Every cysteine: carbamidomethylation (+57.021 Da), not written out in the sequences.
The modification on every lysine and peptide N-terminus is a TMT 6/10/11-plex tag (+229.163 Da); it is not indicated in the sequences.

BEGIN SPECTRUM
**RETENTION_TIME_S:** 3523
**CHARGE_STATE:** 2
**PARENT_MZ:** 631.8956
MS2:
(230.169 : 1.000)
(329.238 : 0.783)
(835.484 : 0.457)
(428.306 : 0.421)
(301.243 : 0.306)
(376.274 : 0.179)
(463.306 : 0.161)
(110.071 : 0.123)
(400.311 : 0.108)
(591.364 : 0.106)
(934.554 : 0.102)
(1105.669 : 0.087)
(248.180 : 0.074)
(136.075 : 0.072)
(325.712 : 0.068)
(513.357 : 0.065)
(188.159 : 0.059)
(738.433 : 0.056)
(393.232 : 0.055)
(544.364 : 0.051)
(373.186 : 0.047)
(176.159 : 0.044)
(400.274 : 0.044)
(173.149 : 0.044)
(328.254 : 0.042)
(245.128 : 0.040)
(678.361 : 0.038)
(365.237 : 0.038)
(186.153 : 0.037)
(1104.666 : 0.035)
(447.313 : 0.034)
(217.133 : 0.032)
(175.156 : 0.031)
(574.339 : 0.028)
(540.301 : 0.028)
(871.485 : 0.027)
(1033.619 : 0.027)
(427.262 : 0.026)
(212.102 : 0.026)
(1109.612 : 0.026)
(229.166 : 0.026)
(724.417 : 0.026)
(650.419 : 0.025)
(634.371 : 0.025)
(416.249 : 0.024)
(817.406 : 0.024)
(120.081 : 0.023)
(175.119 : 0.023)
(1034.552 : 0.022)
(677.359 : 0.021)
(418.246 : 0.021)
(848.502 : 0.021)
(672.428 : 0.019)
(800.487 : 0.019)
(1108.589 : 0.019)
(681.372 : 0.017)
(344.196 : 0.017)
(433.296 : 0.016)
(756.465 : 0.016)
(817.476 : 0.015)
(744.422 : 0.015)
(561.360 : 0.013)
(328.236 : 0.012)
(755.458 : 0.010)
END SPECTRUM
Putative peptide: VVPFQSK, probability 99%
Monoisotopic mass: 1261.7800 Da; Backbone bonds with an ion: 6 of 6; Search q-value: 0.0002; Protein match: Guanine nucleotide-binding protein-like 3 (Gnl3, Q8CI11); Stretches of unproven order: none
Explained peaks: 120.081 -> imm(F), 217.133 -> PF-28 internal, 230.169 -> tag ion, 245.128 -> PF internal, 301.243 -> a1, 329.238 -> b1, 344.196 -> VPF internal, 373.186 -> PFQ internal, 376.274 -> y1, 400.311 -> a2, 418.246 -> y5^2+, 428.306 -> b2, 463.306 -> y2, 574.339 -> y3-17, 591.364 -> y3, 672.428 -> b4, 738.433 -> y4, 800.487 -> b5, 817.476 -> y5-18, 835.484 -> y5, 934.554 -> y6

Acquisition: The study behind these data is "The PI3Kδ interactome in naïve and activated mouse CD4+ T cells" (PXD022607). Source organism: Mus musculus. The sample: material: CD4+ T cell blasts; extract: streptavidin affinity purification; mixed: p110δ-AviTag vs control pull-down, unstimulated vs TCR-stimulated. Enzyme: trypsin. For these measurements the instrument was Q Exactive Plus and fragmentation was done by HCD.